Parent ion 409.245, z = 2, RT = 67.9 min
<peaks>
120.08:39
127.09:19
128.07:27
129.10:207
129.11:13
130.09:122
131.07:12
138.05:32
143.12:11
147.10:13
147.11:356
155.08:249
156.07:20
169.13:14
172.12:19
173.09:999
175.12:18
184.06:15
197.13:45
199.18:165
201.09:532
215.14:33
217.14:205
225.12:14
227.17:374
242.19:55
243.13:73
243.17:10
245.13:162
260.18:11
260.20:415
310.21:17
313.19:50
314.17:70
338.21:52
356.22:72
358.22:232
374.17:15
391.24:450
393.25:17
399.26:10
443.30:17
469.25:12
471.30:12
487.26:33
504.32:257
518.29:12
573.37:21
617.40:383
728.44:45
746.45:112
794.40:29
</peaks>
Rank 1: AELIMLK (confidence 0.98)
Intensity explained: 88%; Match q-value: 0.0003; Residues whose order the peaks leave open: none
Fragment assignments: 147.11 is y1 | 260.20 is y2 | 391.24 is y3 | 504.32 is y4 | 617.40 is y5 | 746.45 is y6 | 201.09 is b2 | 314.17 is b3 | 129.10 is y1-H2O | 130.09 is y1-NH3 | 242.19 is y2-H2O | 243.17 is y2-NH3 | 728.44 is y6-H2O | 173.09 is a2 | 199.18 is internal LI-CO | 215.14 is internal EL-CO | 217.14 is internal IM-CO | 225.12 is internal EL-H2O | 227.17 is internal LI | 243.13 is internal EL | 245.13 is internal IM | 338.21 is internal ELI-H2O | 356.22 is internal ELI | 358.22 is internal LIM | 471.30 is internal LIML | 487.26 is internal ELIM

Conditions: The sample originates from Marchantia polymorpha. Enzyme used for proteolysis: trypsin. The instrument in this experiment was Orbitrap Exploris 480; ions were fragmented by HCD.